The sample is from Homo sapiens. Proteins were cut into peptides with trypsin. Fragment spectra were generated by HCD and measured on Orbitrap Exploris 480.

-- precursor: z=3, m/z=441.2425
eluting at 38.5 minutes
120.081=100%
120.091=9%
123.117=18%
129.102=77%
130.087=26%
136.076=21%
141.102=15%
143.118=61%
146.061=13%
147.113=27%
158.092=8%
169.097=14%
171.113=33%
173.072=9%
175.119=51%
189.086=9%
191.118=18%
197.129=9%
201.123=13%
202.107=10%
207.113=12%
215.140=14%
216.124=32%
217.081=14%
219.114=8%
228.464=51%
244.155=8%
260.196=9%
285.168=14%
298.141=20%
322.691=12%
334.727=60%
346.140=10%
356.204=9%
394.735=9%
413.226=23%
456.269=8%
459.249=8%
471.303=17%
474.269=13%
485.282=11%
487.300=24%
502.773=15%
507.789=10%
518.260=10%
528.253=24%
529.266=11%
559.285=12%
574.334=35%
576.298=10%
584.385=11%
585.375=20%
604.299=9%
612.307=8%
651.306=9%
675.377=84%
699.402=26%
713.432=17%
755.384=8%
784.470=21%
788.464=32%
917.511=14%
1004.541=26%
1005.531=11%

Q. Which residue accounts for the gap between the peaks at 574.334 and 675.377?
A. Delta = 101.043; match: threonine (T) (residue mass 101.048).

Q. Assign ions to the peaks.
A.
175.119 → y1
487.300 → y4
244.155 → y4 2+
574.334 → y5
675.377 → y6
788.464 → y7
394.735 → y7 2+
917.511 → y8
459.249 → y8 2+
1004.541 → y9
502.773 → y9 2+
576.298 → y10 2+
171.113 → b2
158.092 → y1-NH3
143.118 → a2
120.081 → Imm-F

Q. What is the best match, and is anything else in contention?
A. VAFSEITSPSKR
Match confidence: 99%

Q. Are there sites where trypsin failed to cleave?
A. Yes: after K11 (1 in all).